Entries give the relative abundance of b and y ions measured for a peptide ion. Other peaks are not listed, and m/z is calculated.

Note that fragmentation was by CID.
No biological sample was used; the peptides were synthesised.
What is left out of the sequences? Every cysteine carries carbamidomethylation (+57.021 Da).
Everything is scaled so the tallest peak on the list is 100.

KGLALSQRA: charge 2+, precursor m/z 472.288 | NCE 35
    [815.4734, 100] y8
    [758.4519, 20] y7
    [698.4196, 2] b7
    [645.3679, 51] y6
    [574.3307, 52] y5
    [570.3610, 3] b6
    [483.3289, 13] b5
    [461.2467, 45] y4
    [427.7640, 22] b8 2+
    [408.2403, 2] y8 2+
    [379.7296, 2] y7 2+
    [374.2146, 7] y3
    [370.2449, 20] b4
    [299.2078, 7] b3
    [246.1561, 3] y2
    [242.1681, 3] b5 2+
    [186.1237, 4] b2

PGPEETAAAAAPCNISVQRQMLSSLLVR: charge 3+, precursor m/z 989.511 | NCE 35
    [1636.7635, 2] b17
    [1450.6631, 1] b15
    [1435.2366, 2] y27 2+
    [1406.7258, 2] y26 2+
    [1396.7072, 3] b27 2+
    [1358.1995, 3] y25 2+
    [1347.1729, 2] b26 2+
    [1337.5791, 1] b14
    [1330.7623, 3] y11
    [1293.6782, 24] y24 2+
    [1290.6309, 3] b25 2+
    [1234.0889, 4] b24 2+
    [1229.1569, 63] y23 2+
    [1223.5361, 7] b13
    [1202.7037, 3] y10
    [1190.5729, 4] b23 2+
    [1178.6331, 50] y22 2+
    [1147.0568, 2] b22 2+
    [1143.1145, 83] y21 2+
    [1107.5959, 83] y20 2+
    [1090.5148, 2] b21 2+
    [1072.0774, 100] y19 2+
    [1063.5055, 7] b12
    [1046.6027, 4] y9
    [1036.5588, 83] y18 2+
    [1024.9945, 2] b20 2+
    [1001.0402, 67] y17 2+
    [966.4527, 18] b11
    [960.9653, 4] b19 2+
    [952.5139, 14] y16 2+
    [918.5441, 3] y8
    [895.4156, 17] b10
    [872.4985, 4] y15 2+
    [824.3785, 14] b9
    [815.4771, 4] y14 2+
    [787.5036, 6] y7
    [758.9351, 4] y13 2+
    [753.3414, 10] b8
    [715.4190, 2] y12 2+
    [682.3043, 7] b7
    [674.4196, 4] y6
    [665.8848, 7] y11 2+
    [611.2672, 4] b6
    [601.8555, 3] y10 2+
    [587.3875, 2] y5
    [523.8050, 1] y9 2+
    [510.2195, 9] b5
    [500.3555, 1] y4
    [459.7757, 1] y8 2+
    [387.2714, 1] y3
    [381.1768, 9] b4

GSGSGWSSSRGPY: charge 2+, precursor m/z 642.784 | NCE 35
    [1140.5068, 1] y11
    [1083.4854, 2] y10
    [1006.4337, 18] b11
    [996.4534, 21] y9
    [949.4122, 25] b10
    [939.4319, 19] y8
    [793.3111, 1] b9
    [753.3526, 100] y7
    [706.2791, 2] b8
    [666.3206, 37] y6
    [619.2471, 6] b7
    [614.2731, 3] y12 2+
    [579.2885, 18] y5
    [570.7571, 16] y11 2+
    [552.2469, 10] b12 2+
    [542.2463, 6] y10 2+
    [532.2150, 11] b6
    [498.7303, 2] y9 2+
    [492.2565, 9] y4
    [475.2097, 1] b10 2+
    [470.2196, 2] y8 2+
    [346.1357, 2] b5
    [336.1554, 12] y3
    [289.1143, 2] b4
    [279.1339, 9] y2

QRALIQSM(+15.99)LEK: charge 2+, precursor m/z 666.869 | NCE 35
    [1186.6249, 100] b10
    [1057.5823, 67] b9
    [1048.5707, 33] y9
    [944.4982, 67] b8
    [864.4495, 33] y7
    [751.3655, 33] y6
    [710.4308, 100] b6
    [623.3069, 67] y5
    [593.8161, 67] b10 2+
    [582.3722, 100] b5
    [389.2395, 33] y3

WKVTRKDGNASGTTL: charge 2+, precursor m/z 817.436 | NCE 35
    [1401.7234, 1] b13
    [1319.6914, 22] y13
    [1300.6757, 4] b12
    [1243.6542, 4] b11
    [1220.6229, 14] y12
    [1156.6222, 25] b10
    [1119.5753, 6] y11
    [1085.5851, 12] b9
    [971.5421, 7] b8
    [963.4742, 8] y10
    [914.5207, 47] b7
    [835.3792, 1] y9
    [799.4937, 100] b6
    [751.8892, 71] b14 2+
    [724.3968, 14] y14 2+
    [720.3522, 16] y8
    [701.3653, 46] b13 2+
    [671.3987, 14] b5
    [663.3308, 2] y7
    [660.3493, 10] y13 2+
    [650.8415, 17] b12 2+
    [622.3307, 19] b11 2+
    [610.8151, 2] y12 2+
    [578.8147, 6] b10 2+
    [560.2913, 1] y11 2+
    [549.2878, 3] y6
    [543.2961, 2] b9 2+
    [515.2977, 2] b4
    [478.2508, 4] y5
    [414.2500, 11] b3
    [315.1815, 7] b2

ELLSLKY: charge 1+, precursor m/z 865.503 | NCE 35
    [736.4603, 29] y6
    [684.4291, 100] b6
    [623.3763, 40] y5
    [556.3341, 73] b5
    [510.2922, 87] y4
    [443.2500, 56] b4
    [423.2602, 27] y3
    [356.2180, 22] b3
    [310.1761, 53] y2
    [243.1339, 4] b2

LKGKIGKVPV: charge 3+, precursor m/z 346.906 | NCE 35
    [612.4079, 7] y6
    [499.3239, 25] y5
    [463.3133, 100] y9 2+
    [461.3158, 20] b9 2+
    [442.3024, 2] y4
    [427.3027, 56] b4
    [412.7895, 15] b8 2+
    [399.2658, 72] y8 2+
    [363.2552, 3] b7 2+
    [314.2074, 12] y3
    [306.7076, 26] y6 2+
    [299.2078, 21] b3
    [270.6970, 10] b5 2+
    [242.1863, 7] b2
    [215.1390, 16] y2
    [214.1550, 2] b4 2+
    [118.0863, 2] y1

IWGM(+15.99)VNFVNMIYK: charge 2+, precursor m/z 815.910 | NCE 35
    [1484.7065, 5] b12
    [1331.6487, 100] y11
    [1321.6432, 19] b11
    [1274.6272, 7] y10
    [1208.5591, 16] b10
    [1127.5918, 36] y9
    [1077.5186, 6] b9
    [1028.5233, 64] y8
    [963.4757, 12] b8
    [914.4804, 23] y7
    [864.4073, 9] b7
    [767.4120, 31] y6
    [759.3676, 59] y12 2+
    [717.3389, 15] b6
    [668.3436, 42] y5
    [666.3279, 15] y11 2+
    [603.2960, 19] b5
    [564.2995, 2] y9 2+
    [554.3007, 15] y4
    [514.7653, 2] y8 2+
    [504.2275, 14] b4
    [457.7439, 2] y7 2+
    [423.2602, 12] y3
    [357.1921, 9] b3
    [310.1761, 15] y2
    [300.1707, 19] b2

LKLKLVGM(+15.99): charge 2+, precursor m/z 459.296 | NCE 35
    [804.5012, 2] y7
    [752.5392, 8] b7
    [695.5178, 20] b6
    [676.4062, 100] y6
    [596.4494, 5] b5
    [563.3221, 16] y5
    [483.3653, 5] b4
    [435.2272, 7] y4
    [402.7542, 27] y7 2+
    [355.2704, 7] b3
    [338.7068, 1] y6 2+
    [322.1431, 5] y3
    [242.1863, 22] b2
    [223.0747, 16] y2
    [166.0532, 8] y1

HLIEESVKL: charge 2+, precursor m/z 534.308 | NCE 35
    [936.5149, 9] b8
    [930.5506, 22] y8
    [817.4666, 100] y7
    [808.4199, 73] b7
    [709.3515, 14] b6
    [704.3825, 21] y6
    [622.3195, 19] b5
    [575.3399, 11] y5
    [493.2769, 12] b4
    [468.7611, 10] b8 2+
    [446.2973, 14] y4
    [364.2343, 11] b3
    [359.2653, 4] y3
    [260.1969, 28] y2
    [251.1503, 67] b2
    [223.6523, 24] y4 2+

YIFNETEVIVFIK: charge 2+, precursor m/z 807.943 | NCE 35
    [1468.7722, 11] b12
    [1451.8145, 4] y12
    [1355.6882, 10] b11
    [1338.7303, 100] y11
    [1208.6198, 29] b10
    [1191.6620, 56] y10
    [1109.5514, 24] b9
    [1077.6190, 26] y9
    [996.4673, 10] b8
    [948.5764, 71] y8
    [897.3989, 6] b7
    [847.5287, 23] y7
    [768.3563, 5] b6
    [726.4109, 4] y12 2+
    [718.4861, 23] y6
    [669.8688, 39] y11 2+
    [667.3086, 20] b5
    [619.4178, 23] y5
    [538.2660, 6] b4
    [506.3337, 47] y4
    [474.7919, 1] y8 2+
    [424.2231, 4] b3
    [407.2653, 46] y3
    [359.7467, 1] y6 2+
    [277.1547, 17] b2
    [260.1969, 7] y2

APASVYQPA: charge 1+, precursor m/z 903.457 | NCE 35
    [814.4094, 4] b8
    [717.3566, 100] b7
    [664.3301, 1] y6
    [589.2980, 9] b6
    [478.2296, 3] y4
    [426.2347, 6] b5
    [315.1663, 2] y3

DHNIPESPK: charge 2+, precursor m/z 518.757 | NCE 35
    [793.3475, 7] b7
    [784.4199, 85] y7
    [706.3155, 10] b6
    [670.3770, 31] y6
    [557.2930, 100] y5
    [480.2201, 60] b4
    [461.2431, 53] y8 2+
    [460.2402, 2] y4
    [367.1360, 27] b3
    [331.1976, 18] y3
    [253.0931, 59] b2
    [244.1656, 9] y2

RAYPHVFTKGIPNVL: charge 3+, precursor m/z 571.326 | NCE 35
    [1087.6510, 11] y10
    [988.5826, 32] y9
    [871.4573, 5] b7
    [841.5142, 11] y8
    [790.9384, 47] b14 2+
    [742.9166, 26] y13 2+
    [741.4042, 100] b13 2+
    [724.3889, 16] b6
    [684.3828, 11] b12 2+
    [635.8564, 84] b11 2+
    [625.3205, 37] b5
    [579.3143, 16] b10 2+
    [555.3501, 16] y5
    [550.8036, 21] b9 2+
    [544.3292, 16] y10 2+
    [494.7949, 47] y9 2+
    [488.2616, 16] b4
    [486.7561, 11] b8 2+
    [442.2660, 58] y4
    [436.2323, 21] b7 2+
    [391.2088, 11] b3
    [362.6981, 63] b6 2+
    [345.2133, 5] y3
    [313.1639, 79] b5 2+